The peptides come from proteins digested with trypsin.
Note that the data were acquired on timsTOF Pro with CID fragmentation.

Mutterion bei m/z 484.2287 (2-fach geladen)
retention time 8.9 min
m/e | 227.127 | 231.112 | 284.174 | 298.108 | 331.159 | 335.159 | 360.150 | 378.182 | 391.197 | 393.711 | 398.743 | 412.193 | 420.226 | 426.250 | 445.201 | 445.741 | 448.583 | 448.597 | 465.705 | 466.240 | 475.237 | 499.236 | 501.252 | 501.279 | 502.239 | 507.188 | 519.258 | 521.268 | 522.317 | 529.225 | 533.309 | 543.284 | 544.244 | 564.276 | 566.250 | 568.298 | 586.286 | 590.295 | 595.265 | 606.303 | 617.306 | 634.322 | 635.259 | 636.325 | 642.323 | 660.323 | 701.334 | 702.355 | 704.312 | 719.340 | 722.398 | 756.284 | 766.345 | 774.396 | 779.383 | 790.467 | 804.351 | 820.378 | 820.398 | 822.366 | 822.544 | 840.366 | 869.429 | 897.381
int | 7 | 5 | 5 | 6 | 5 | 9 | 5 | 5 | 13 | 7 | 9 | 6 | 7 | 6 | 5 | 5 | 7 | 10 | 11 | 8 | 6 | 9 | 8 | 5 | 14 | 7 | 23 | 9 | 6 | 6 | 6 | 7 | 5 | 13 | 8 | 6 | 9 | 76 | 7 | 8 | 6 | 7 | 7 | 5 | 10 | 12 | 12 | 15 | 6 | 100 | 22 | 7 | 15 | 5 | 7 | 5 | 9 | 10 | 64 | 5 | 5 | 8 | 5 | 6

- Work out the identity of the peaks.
  - 391.197: y3 +TDR
- 519.258: y4 +Q
- 590.295: y5 +A
- 719.340: y6 +E
- 820.378: y7 +T
- 501.252: y4-H2O
- 701.334: y6-H2O
- 231.112: b2-H2O

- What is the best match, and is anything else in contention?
  - FTEAQTDR, probability 0.99

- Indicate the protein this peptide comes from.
  Zinc finger (Ran-binding) family protein (SED1, Q9C7M2), residues 447 to 454; it is shared, with other genes numbering 5.

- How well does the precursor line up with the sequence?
  Computed m/z 484.2276, giving +2.2 ppm error.

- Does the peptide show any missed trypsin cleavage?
  Zero missed sites.

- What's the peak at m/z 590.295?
  mz=590.295; ion=y5; description=the last 5 residues (AQTDR), charge 1+